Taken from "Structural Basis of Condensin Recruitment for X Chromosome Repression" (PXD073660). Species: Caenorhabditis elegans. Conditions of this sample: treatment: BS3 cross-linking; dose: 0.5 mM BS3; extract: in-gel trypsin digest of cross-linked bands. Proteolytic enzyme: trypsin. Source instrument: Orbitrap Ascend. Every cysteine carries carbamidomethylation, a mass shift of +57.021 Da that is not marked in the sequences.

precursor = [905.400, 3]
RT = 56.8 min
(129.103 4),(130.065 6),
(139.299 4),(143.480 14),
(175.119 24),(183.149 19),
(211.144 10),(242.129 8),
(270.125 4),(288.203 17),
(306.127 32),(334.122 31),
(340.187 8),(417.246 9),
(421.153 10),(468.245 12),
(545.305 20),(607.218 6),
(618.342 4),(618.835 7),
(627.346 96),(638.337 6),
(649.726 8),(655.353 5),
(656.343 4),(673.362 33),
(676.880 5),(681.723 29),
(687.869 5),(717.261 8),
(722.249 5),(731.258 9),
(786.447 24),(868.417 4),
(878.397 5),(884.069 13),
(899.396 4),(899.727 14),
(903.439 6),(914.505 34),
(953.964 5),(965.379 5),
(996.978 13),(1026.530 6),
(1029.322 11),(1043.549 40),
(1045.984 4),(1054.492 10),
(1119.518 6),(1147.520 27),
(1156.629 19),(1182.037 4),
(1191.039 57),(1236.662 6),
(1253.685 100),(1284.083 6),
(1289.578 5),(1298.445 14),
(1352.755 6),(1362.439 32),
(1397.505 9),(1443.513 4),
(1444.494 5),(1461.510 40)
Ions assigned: 175.119 (y1 +R), 288.203 (y2 +I), 417.246 (y3 +E), 545.305 (y4 +Q), 673.362 (y5 +Q), 786.447 (y6 +I), 914.505 (y7 +Q), 1043.549 (y8 +E), 1156.629 (y9 +L), 1253.685 (y10 +P), 627.346 (y10++), 1352.755 (y11 +V), 676.880 (y11++), 996.978 (y17++), 1054.492 (y18++ +D), 1147.520 (y20++ +GE), 1191.039 (y21++ +S), 1284.083 (y22++ +W), 334.122 (b2 +M(ox)W), 421.153 (b3 +S), 607.218 (b5 +GE), 722.249 (b6 +D), 1362.439 (b12), 1461.510 (b13 +V), 655.353 (y5-H2O), 656.343 (y5-NH3), 1026.530 (y8-NH3), 1236.662 (y10-NH3), 618.342 (y10-H2O++), 618.835 (y10-NH3++), 1045.984 (y18-NH3++), 1182.037 (y21-H2O++), 270.125 (b2-CH4SO), 1298.445 (b12-CH4SO), 1397.505 (b13-CH4SO), 306.127 (a2), 884.069 (parent-CH4SO+++), 899.396 (parent-H2O+++), 899.727 (parent-NH3+++), 183.149 (internal PL-CO), 211.144 (internal PL), 340.187 (internal PLE), 468.245 (internal PLEQ)
Candidate: M(ox)WSGEDSTAEDDVPLEQIQQEIR with a sodium ion in place of a proton (+21.982 Da); the site is not settled
Certainty: leaning
Next best: MW(ox)SGEDSTAEDDVPLEQIQQEIR and a sodium ion in place of a proton (+21.982 Da), position not fixed by the fragments - doubtful
The site of the modification is ambiguous.
From protein: Condensin complex subunit dpy-26 (dpy-26, G5EGE9) | Species: Caenorhabditis elegans | Measured neutral mass: 2713.178 Da